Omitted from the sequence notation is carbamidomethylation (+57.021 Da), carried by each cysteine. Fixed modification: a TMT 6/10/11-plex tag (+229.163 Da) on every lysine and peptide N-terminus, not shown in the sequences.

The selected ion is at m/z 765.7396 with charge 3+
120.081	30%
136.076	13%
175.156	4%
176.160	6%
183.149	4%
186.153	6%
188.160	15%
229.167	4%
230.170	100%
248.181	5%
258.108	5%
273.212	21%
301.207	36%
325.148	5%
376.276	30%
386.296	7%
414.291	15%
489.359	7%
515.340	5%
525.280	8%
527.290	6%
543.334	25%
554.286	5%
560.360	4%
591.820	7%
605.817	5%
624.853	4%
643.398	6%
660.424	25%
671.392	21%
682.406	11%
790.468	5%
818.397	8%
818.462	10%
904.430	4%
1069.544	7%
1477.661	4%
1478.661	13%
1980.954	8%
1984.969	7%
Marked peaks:
- F immonium, 120.08
- Y immonium, 136.08
- intact tag, 230.17
- int EQ, 258.11
- a1+, 273.21
- b1+, 301.21
- y1+, 376.28
- a2+, 386.30
- b2+, 414.29
- y2+, 489.36
- a3+, 515.34
- b3+, 543.33
- y4-NH3+, 643.40
- y4+, 660.42
- b4+, 671.39
- a5+, 790.47
- b5+, 818.46
Call: ALEQFLQEYFDGNLK with a sodium ion in place of a proton (+21.982 Da) (unlocalised)
Probability: 0.90
Alternatives: n/a

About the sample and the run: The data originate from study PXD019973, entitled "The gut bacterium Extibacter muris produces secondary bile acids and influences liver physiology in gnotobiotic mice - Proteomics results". Origin (species): Mus musculus. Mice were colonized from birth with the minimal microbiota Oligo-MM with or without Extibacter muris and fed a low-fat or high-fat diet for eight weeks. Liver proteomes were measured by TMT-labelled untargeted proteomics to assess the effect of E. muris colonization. Sample conditions: material: liver. The peptides result from digestion with trypsin. Instrument: Q Exactive HF.